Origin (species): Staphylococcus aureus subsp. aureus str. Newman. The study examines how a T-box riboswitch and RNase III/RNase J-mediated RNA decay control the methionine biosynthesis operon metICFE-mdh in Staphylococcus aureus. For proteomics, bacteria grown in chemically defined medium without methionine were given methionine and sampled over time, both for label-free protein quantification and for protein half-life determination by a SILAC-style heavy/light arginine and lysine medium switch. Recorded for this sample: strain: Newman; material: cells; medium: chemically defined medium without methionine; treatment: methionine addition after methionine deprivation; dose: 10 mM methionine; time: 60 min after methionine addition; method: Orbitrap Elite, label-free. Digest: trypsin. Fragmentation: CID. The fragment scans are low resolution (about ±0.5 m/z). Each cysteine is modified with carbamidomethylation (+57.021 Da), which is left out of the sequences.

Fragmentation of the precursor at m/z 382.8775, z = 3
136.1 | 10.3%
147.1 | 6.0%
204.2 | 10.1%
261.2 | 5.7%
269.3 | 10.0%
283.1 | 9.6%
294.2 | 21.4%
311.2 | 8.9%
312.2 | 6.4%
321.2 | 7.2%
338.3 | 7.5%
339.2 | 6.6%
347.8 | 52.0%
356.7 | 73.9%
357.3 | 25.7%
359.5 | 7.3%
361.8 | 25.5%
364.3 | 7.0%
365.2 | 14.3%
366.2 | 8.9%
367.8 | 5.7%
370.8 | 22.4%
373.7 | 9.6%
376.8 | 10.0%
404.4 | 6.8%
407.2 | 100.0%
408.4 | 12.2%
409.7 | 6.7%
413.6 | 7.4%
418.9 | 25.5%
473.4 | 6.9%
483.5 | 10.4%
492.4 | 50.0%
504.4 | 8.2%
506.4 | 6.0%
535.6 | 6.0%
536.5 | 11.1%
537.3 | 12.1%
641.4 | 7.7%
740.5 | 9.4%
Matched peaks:
- 136.1: Imm-Y
- 147.1: y1
- 204.2: y3^2+
- 294.2: y2 or b2-NH3
- 311.2: b2
- 321.2: b5^2+
- 361.8: b6-H2O^2+
- 370.8: b6^2+
- 407.2: y3
- 408.4: y3 13C
- 483.5: y8-H2O^2+
- 492.4: y8^2+
- 506.4: y4
- 537.3: b4-NH3
- 641.4: b5
- 740.5: b6
What it could be:
1) YFKDSVLFK - near certain, 99%
Modified residues: none
Monoisotopic mass: 1145.6121 Da
Error: -1.2 ppm
Share of listed intensity explained: 49%
Source protein: Uncharacterized protein (NWMN_0874, A0A0H3K7V4)
Observed mass: 1145.611 Da
Order not shown by the fragments: K3-S5, L7-F8